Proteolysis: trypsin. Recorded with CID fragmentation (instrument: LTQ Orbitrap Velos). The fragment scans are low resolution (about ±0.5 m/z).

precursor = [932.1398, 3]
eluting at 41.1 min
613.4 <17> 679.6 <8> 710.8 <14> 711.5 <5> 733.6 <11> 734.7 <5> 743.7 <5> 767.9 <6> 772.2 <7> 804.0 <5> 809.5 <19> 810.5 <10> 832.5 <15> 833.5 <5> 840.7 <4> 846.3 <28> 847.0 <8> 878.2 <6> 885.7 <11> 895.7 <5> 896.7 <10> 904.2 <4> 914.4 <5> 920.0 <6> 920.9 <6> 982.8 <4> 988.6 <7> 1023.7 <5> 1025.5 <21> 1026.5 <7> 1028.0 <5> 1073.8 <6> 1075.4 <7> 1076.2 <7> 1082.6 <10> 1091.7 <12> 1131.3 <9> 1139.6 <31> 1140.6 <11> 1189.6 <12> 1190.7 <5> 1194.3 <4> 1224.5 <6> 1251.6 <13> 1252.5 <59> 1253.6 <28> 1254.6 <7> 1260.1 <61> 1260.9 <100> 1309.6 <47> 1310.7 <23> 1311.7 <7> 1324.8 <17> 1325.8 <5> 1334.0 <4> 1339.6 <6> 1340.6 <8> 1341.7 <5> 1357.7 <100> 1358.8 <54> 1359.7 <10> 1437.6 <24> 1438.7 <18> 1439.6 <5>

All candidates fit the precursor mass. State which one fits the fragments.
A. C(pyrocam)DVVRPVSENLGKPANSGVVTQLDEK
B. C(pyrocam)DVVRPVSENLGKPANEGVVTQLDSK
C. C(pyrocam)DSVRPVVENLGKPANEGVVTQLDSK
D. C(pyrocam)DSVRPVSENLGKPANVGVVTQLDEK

(A)
Count the b and y ions that match: 26 for A, 21 for B, 17 for C and 7 for D.

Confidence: 0.85
Matched peaks: 1260.9 = y12, 1357.7 = y13, 1260.1 = b24(2+), 1252.5 = b11, 1358.8 = y13+i, 1309.6 = b12, 1139.6 = b10, 1253.6 = b11+i, 846.3 = y24(3+), 1437.6 = b13, 1310.7 = b12+i, 1025.5 = b9, 809.5 = b7, 1438.7 = b13+i, 1324.8 = b25(2+), 613.4 = b5, 832.5 = y7, 1251.6 = b24-NH3(2+) or b24-H2O(2+), 1189.6 = y11, 1091.7 = y21(2+), 733.6 = y6, 1140.6 = b10+i, 885.7 = y17(2+), 810.5 = b7+i, 679.6 = y13(2+), 1026.5 = b9+i, 988.6 = y9, 772.2 = y15(2+), 767.9 = b14(2+), 743.7 = y14(2+), 833.5 = y7+i, 734.7 = y6+i, 1190.7 = y11+i, 904.2 = b17(2+)